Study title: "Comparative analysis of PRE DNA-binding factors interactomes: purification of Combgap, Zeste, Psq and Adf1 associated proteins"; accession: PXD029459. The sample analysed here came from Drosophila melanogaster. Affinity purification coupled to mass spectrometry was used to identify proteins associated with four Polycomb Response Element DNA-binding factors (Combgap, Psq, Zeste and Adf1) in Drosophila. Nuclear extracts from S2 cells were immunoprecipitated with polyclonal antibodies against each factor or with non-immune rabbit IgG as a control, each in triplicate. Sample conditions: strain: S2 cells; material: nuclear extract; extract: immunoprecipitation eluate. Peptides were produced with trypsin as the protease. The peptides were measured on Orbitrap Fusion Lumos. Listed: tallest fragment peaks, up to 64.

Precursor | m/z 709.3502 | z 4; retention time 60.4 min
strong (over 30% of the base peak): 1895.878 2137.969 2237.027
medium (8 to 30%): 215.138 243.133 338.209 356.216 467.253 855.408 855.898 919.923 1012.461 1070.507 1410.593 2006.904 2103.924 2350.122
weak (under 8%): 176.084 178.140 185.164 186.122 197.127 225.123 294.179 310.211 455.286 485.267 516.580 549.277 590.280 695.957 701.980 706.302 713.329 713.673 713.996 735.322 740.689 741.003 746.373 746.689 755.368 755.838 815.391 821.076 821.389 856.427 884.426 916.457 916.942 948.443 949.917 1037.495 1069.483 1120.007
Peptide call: ELIEIVNQGESIVHDTETKM[+15.9949]EEFK (highly likely, 90%)
PTMs: oxidation on M20
Molecular formula: C122H196N30O45S
Monoisotopic mass: 2833.3692 Da
Protein: Heat shock 70 kDa protein cognate 5 (Hsc70-5, P29845)
Location: 577-600
Taxon: Drosophila melanogaster
Measured neutral mass: 2833.372 Da
Residues the ladder does not order: E1-L2, S11-V13, H14-E22, F23-K24
Marked peaks:
ion	m/z
y16	1895.878
y18	2137.969
y19	2237.027
a2	215.138
b2	243.133
y17-17	2006.904
y17^2	1012.461
y20	2350.122
y11	1410.593
y14^2	855.408
b4-18	467.253
b3	356.216
b3-18	338.209
y15^2	919.923
y18^3	713.329
b4	485.267
y2	294.179
IEIV internal	455.286
y18^2	1069.483
b2-18	225.123
y16^2	948.443